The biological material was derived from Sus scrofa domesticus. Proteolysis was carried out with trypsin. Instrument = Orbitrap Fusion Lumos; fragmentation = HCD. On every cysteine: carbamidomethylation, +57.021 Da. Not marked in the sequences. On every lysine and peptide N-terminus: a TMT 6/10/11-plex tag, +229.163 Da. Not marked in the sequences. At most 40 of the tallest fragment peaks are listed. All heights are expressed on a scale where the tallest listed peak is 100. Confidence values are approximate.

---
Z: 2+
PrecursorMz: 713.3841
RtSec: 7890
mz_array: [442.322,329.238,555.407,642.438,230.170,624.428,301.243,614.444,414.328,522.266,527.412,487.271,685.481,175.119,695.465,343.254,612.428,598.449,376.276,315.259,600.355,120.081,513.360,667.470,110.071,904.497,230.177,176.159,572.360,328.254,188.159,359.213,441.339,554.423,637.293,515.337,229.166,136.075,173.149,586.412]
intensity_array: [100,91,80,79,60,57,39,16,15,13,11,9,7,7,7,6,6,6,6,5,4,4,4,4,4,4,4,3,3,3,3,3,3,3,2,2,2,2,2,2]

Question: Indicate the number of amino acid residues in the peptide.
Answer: The peptide is 10 residues long.

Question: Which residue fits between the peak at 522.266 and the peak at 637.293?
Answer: A difference of 115.027 is observed; it matches asparagine (N) with deamidation, residue mass 115.027.

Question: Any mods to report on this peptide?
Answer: Yes, this peptide has deamidation on N6.

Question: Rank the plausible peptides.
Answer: IVAFEN(deam)AFER
Assignment confidence: very high, 99%

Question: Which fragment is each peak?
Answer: 175.119: y(1); 522.266: y(4); 637.293: y(5); 343.254: b(1); 442.322: b(2); 513.360: b(3); 904.497: b(6); 315.259: a(1); 414.328: a(2); 120.081: immonium F; 230.170: tag ion